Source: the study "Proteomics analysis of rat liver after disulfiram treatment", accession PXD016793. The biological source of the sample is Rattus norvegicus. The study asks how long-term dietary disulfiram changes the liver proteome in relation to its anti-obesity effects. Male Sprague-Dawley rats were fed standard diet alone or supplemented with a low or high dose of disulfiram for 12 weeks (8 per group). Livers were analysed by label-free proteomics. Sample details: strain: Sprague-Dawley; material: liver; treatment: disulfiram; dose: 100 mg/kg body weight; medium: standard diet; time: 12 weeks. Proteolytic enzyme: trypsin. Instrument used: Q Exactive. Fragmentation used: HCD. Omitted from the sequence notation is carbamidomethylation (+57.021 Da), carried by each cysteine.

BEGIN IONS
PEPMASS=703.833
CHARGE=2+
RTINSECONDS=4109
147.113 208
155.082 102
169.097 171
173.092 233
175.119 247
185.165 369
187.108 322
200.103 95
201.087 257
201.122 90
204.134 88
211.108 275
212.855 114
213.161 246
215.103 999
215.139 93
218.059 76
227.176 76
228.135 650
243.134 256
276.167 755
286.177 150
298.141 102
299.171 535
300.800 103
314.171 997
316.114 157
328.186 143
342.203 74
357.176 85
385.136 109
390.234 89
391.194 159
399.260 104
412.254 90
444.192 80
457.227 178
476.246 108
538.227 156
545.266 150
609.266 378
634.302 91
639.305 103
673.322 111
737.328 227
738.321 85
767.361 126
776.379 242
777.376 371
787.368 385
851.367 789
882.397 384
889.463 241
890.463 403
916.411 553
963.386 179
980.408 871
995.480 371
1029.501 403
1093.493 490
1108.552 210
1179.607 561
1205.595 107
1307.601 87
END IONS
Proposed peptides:
* VDVLENQAM(+15.99)DTR (confidence 99%)
Monoisotopic mass: 1405.6507 Da | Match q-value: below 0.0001 | Measured neutral mass: 1405.651 Da
Fragment ions: 215.103 b2; 314.171 b3; 980.408 y8; 851.367 y7; 276.167 y2; 916.411 y8-CH4SO; 1093.493 y9; 1029.501 y9-CH4SO; 787.368 y7-CH4SO; 609.266 y5; 187.108 a2; 175.119 y1; 737.328 y6; 963.386 y8-NH3; 457.227 internal DVLE; 391.194 y3; 538.227 y4; 545.266 y5-CH4SO; 286.177 a3; 328.186 internal DVL; 673.322 y6-CH4SO; 1307.601 y11; 357.176 internal LEN; 342.203 internal VLE